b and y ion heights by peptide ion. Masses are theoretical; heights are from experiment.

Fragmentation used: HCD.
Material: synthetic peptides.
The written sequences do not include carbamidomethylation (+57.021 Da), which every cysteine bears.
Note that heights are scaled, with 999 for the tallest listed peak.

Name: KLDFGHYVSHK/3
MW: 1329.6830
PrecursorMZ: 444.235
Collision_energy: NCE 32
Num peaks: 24
147.113 999 y1
242.186 120 b2
284.172 440 y2
317.171 80 y5++
349.685 280 b6++
357.213 160 b3
371.204 759 y3
385.701 440 y6++
414.212 320 y7++
431.216 80 b7++
470.272 679 y4
487.746 559 y8++
545.259 719 y9++
561.303 240 b5
592.796 440 b10++
601.801 759 y10++
633.336 959 y5
698.362 360 b6
770.394 120 y6
827.416 240 y7
861.425 80 b7
960.494 40 b8
974.484 80 y8
1047.526 80 b9

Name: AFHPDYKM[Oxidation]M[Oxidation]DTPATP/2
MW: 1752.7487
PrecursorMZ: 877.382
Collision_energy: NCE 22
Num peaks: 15
217.118 30 y2
356.172 240 b3
385.208 110 y4
486.256 20 y5
568.251 30 b5
685.281 40 b11++
699.799 30 y12++
731.315 10 b6
733.808 20 b12++
768.329 100 y13++
769.326 190 b13++
819.850 999 b14++
1268.507 20 b10
1369.555 70 b11
1398.592 90 y12

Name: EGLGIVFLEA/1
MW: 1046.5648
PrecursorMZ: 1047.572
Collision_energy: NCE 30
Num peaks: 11
187.071 149 b2
219.098 135 y2
300.155 297 b3
332.182 257 y3
357.177 999 b4
470.261 756 b5
569.329 446 b6
578.318 95 y5
716.398 446 b7
829.482 108 b8
958.524 67 b9

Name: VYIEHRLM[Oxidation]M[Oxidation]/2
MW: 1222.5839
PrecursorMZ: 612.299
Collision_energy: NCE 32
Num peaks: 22
166.053 140 y1
263.139 999 b2
313.089 110 y2
360.170 160 y5++
376.223 110 b3
399.716 20 b6++
424.691 110 y6++
426.173 40 y3
456.259 40 b7++
481.233 290 y7++
505.266 30 b4
529.776 70 b8++
562.765 340 y8++
582.274 170 y4
642.325 40 b5
719.333 460 y5
798.426 100 b6
848.375 559 y6
911.510 50 b7
961.459 440 y7
1058.545 20 b8
1124.523 50 y8

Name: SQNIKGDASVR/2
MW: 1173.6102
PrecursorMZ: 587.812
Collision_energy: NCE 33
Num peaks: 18
175.119 270 y1
216.098 769 b2
274.187 40 y2
330.141 539 b3
361.219 40 y3
366.704 110 y7++
423.246 30 y8++
432.257 420 y4
443.225 130 b4
480.267 290 y9++
544.296 50 y10++
547.283 100 y5
604.305 939 y6
732.400 999 y7
743.368 100 b7
845.484 270 y8
901.437 20 b9
959.527 430 y9

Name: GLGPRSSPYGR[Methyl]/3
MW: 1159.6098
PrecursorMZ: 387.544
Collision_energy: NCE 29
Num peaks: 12
171.113 70 b2
189.135 80 y1
246.156 50 y2
253.640 50 y4++
409.219 90 y3
467.249 140 y8++
486.749 30 b10++
495.759 999 y9++
506.272 100 y4
593.304 20 y5
655.352 30 b7
680.336 50 y6